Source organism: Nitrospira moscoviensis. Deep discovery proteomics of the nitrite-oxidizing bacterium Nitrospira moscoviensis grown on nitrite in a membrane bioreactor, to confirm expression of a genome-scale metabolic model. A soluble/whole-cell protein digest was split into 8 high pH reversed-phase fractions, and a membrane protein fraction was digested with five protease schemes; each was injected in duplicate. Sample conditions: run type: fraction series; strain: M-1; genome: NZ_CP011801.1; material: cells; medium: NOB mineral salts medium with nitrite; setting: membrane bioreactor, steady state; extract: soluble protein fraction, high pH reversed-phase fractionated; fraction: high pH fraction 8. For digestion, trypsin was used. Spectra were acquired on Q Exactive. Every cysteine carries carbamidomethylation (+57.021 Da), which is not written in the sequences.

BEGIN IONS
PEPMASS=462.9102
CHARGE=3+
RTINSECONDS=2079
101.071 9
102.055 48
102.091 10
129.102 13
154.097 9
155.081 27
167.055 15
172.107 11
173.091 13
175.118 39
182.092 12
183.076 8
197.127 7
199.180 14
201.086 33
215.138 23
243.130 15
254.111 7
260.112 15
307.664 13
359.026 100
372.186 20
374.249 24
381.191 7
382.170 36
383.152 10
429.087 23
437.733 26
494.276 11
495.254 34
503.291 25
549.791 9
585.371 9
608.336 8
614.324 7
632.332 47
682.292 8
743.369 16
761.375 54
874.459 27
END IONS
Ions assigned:
101.071,a1+
102.055,E immonium
172.107,a2+
173.091,internal-AE-CO
175.118,y1+
182.092,b2-H2O+
183.076,b2-NH3+
201.086,internal-AE
215.138,internal-EI-CO
243.130,internal-EI
254.111,b3-NH3+
307.664,y5-H2O++
372.186,y6-H2O++
374.249,y3+
381.191,y6++
382.170,b4-H2O+
383.152,b4-NH3+
437.733,y7++
494.276,y8++
495.254,b5-H2O+
503.291,y4+
549.791,y9-H2O++
608.336,b6-H2O+
614.324,y5-H2O+
632.332,y5+
743.369,y6-H2O+
761.375,y6+
874.459,y7+
Rank 1: QAAEILEEEAKR
Chance of being right: 99%
Modifications: none; Monoisotopic mass: 1385.7151 Da; Precursor error: -4.5 ppm; Share of listed intensity explained: 71%; Cleavages seen: 7 of 11; Protein match: Small ribosomal subunit protein uS2 (rpsB, A0A0K2GB56); Position in protein: 75-86; Species: Nitrospira moscoviensis; Order not fixed by the main ion series: Q1-E4, A10-K11